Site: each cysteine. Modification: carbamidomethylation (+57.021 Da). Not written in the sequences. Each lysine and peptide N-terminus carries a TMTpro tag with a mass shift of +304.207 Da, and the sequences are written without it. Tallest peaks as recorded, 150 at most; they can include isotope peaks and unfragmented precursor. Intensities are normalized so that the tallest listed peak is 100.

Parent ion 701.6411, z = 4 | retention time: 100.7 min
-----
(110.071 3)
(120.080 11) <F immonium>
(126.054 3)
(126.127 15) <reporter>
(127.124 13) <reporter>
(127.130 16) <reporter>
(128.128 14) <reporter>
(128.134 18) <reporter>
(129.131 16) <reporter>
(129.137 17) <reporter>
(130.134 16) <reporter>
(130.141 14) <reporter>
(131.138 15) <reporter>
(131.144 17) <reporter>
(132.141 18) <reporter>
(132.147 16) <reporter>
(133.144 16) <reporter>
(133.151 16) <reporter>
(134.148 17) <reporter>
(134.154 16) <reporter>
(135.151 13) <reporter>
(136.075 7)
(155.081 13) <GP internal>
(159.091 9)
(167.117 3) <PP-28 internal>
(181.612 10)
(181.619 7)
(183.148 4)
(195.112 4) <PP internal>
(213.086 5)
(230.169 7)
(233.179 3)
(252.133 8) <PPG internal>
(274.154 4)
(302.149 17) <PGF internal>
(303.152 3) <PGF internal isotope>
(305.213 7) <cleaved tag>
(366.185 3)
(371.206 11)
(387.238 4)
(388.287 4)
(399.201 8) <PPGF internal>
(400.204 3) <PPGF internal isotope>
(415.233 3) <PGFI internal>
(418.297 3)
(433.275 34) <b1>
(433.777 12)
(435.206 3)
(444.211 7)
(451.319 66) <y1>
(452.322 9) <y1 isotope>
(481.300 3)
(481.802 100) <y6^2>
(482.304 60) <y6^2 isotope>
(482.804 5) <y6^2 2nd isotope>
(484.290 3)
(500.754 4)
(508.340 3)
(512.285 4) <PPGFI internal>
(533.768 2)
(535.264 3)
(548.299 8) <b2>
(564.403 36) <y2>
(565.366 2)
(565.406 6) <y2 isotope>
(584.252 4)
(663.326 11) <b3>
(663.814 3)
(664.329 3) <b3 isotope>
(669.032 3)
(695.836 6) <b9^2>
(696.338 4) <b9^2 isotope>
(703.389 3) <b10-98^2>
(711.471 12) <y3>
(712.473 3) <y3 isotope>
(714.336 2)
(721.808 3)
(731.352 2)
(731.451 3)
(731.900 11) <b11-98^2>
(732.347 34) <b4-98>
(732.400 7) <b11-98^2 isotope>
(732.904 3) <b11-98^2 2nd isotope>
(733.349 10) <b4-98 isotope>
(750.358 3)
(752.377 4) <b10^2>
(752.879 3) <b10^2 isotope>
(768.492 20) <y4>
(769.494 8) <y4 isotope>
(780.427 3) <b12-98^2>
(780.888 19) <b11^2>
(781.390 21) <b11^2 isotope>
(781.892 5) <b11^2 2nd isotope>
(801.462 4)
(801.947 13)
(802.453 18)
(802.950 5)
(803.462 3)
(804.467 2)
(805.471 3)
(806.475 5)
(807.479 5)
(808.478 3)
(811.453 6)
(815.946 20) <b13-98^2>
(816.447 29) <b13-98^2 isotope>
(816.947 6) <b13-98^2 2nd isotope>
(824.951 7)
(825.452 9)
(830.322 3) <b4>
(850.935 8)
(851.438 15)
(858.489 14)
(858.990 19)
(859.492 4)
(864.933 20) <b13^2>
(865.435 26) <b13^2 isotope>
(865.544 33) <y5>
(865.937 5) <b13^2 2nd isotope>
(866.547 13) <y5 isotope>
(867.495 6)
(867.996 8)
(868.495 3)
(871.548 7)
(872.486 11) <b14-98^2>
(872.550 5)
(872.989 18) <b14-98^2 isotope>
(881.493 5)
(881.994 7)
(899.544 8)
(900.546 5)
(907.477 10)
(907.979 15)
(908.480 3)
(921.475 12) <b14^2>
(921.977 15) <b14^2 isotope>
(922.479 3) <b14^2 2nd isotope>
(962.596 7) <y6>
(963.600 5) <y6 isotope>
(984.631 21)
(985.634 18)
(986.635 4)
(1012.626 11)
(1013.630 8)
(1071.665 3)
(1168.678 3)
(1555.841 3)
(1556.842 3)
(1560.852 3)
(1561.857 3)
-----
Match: QDDS[Phospho]PPRPIIGPALPPGFIK - 99%
Chemical formula: C114[13C]14H206N27[15N]4O36P
Calculated mass: 2802.5330 Da
Mass error: +0.8 ppm
Intensity explained: 71%
Backbone bonds with an ion: 14 of 19
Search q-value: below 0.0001
Stretches of unproven order: P5-I9, P12-A13

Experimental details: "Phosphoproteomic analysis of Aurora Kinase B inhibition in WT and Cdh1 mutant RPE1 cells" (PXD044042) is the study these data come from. Sampled organism(s): Homo sapiens. Sample conditions: strain: RPE1; material: cells; tmt mix: wild type and Cdh1 mutant, barasertib and untreated. Digestion of the proteins employed trypsin. Note that the data were acquired on Orbitrap Eclipse with HCD fragmentation.